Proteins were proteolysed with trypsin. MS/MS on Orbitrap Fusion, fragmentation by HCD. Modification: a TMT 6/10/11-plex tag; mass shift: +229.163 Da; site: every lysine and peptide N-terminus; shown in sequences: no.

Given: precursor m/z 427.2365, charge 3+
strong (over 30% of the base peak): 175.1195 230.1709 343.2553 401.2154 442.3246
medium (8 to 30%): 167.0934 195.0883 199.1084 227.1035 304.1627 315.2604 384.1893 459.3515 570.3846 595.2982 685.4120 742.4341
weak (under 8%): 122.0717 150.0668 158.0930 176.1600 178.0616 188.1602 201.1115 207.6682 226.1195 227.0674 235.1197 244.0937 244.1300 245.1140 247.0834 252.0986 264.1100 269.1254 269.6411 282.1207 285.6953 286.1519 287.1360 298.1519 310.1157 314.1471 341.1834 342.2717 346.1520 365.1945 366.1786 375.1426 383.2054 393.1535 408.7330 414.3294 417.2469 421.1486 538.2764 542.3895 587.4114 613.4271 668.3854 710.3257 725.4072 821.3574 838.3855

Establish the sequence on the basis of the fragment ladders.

The precursor's neutral mass is 1278.688 Da, given m/z 427.2365 and charge 3+.

y series, read from the C-terminus, beginning at water plus a proton (19.018):
y1 175.1195: +156.1017 = R
y2 304.1627: +129.0432 = E
y3 401.2154: +97.0527 = P
y4 538.2764: +137.0610 = H
y5 595.2982: +57.0218 = G
y6 710.3257: +115.0275 = D
y7 838.3855: +128.0598 = Q
From: last y ion; to: whole peptide (MH+); difference: 441.31 = possibly L/I + V, after taking off the terminal +229.16

Series: b; read from: N-terminus; start: a proton (1.007):
b1 343.2553: +342.2480 = L/I with the terminal +229.16
b2 442.3246: +99.0693 = V
b3 570.3846: +128.0600 = Q
b4 685.4120: +115.0274 = D
b5 742.4341: +57.0221 = G

matched_peptide = LVQDGHPER; calculated_mass = 1278.688 Da. Note that the steps do not separate L from I.

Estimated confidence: 99%
Assignments: y3 401.2154; b1 343.2553; y1 175.1195; b2 442.3246; cleaved tag 230.1709; b4 685.4120; a1 315.2604; y3-NH3 384.1893; b5 742.4341; int GH-CO 167.0934; int GH 195.0883; int PE 227.1035; b3 570.3846; y5 595.2982; int PE-CO 199.1084; y2 304.1627; a2 414.3294; y2-NH3 287.1360; y3-H2O 383.2054; y4(2+) 269.6411; y4 538.2764; y1-NH3 158.0930; y3(2+) 201.1115; y6 710.3257; b4-NH3 668.3854; a3 542.3895; b5-NH3 725.4072; int DGH 310.1157; int HP 235.1197; int QD 244.0937; y5(2+) 298.1519; y7 838.3855; y2-H2O 286.1519; y7-NH3 821.3574